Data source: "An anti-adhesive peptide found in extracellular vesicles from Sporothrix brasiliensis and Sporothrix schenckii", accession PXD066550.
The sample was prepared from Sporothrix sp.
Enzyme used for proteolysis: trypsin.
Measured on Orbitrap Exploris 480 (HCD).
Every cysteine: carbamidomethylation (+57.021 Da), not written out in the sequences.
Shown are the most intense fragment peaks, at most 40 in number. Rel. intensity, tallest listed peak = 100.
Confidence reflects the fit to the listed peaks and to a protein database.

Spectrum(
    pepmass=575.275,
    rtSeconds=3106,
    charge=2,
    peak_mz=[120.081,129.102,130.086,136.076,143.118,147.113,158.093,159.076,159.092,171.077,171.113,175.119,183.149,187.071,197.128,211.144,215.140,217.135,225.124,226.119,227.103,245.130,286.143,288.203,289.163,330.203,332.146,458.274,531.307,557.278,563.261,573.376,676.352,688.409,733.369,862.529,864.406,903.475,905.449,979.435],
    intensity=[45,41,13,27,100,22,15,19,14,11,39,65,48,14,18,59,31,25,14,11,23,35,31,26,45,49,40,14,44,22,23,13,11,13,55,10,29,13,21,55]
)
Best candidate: AVDMGLMQER (99%)
Modified residues: none
Molecular formula: C46H80N14O16S2
Theoretical neutral mass: 1148.5318 Da
Matched intensity: 35%
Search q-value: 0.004
Termini: one end was not made by the enzyme
Order taken from the database: A1-V2, M7-E9
Matched peaks:
ion	m/z
y1	175.119
y4	563.261
y5	676.352
y6	733.369
y7	864.406
y8	979.435
b2	171.113
b3	286.143
y1-NH3	158.093
a2	143.118